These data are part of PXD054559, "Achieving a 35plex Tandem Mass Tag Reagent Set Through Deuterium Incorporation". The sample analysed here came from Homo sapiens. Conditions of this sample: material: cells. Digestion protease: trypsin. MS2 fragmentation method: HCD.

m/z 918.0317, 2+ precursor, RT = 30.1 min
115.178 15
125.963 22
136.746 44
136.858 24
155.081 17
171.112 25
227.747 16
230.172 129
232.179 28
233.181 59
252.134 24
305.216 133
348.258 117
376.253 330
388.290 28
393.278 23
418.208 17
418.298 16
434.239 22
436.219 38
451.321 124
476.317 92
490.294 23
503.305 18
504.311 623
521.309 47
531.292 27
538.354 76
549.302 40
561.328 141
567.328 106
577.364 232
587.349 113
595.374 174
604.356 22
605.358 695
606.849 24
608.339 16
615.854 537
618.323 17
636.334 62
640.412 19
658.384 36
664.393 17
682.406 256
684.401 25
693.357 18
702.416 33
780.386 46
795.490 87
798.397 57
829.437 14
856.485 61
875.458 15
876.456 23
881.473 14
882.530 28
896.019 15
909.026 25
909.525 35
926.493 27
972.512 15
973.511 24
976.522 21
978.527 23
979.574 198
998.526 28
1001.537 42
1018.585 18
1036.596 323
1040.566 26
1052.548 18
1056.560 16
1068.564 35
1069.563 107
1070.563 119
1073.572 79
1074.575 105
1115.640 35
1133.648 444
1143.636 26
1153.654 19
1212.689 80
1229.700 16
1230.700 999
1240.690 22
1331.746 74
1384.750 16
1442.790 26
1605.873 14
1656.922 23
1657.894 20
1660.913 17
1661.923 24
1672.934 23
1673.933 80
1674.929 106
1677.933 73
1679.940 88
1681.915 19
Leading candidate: (+304.21)-AQTPPGPSLSGSK(+304.21) (99%)
Monoisotopic mass: 1834.0446 Da
Precursor mass error: +2.3 ppm
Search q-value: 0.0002
Protein match: Serine/arginine repetitive matrix protein 2 (SRRM2, Q9UQ35)
Precursor neutral mass: 1834.049 Da
Annotation: PG internal at 155.081, PPG internal at 252.134, intact tag at 305.216, a(1) at 348.258, b(1) at 376.253, PPGPS internal at 436.219, y(1) at 451.321, a(2) at 476.317, y(7)++ at 490.294, b(2) at 504.311, y(2) at 538.354, PPGPSL internal at 549.302, y(9)++ at 567.328, a(3) at 577.364, b(3)-H2O at 587.349, y(3) at 595.374, b(3) at 605.358, y(10)-H2O++ at 606.849, y(10)++ at 615.854, y(4)-H2O at 664.393, y(4) at 682.406, b(4)-H2O at 684.401, b(4) at 702.416, y(5) at 795.490, b(6) at 856.485, y(6) at 882.530, p-H2O++ at 909.026, p-NH3++ at 909.525, y(7) at 979.574, y(8)-H2O at 1018.585, y(8) at 1036.596, b(8) at 1040.566, y(9)-H2O at 1115.640, y(9) at 1133.648, b(9) at 1153.654, y(10)-H2O at 1212.689, y(10) at 1230.700, b(10) at 1240.690, y(11) at 1331.746, b(12) at 1384.750, y(12)-NH3 at 1442.790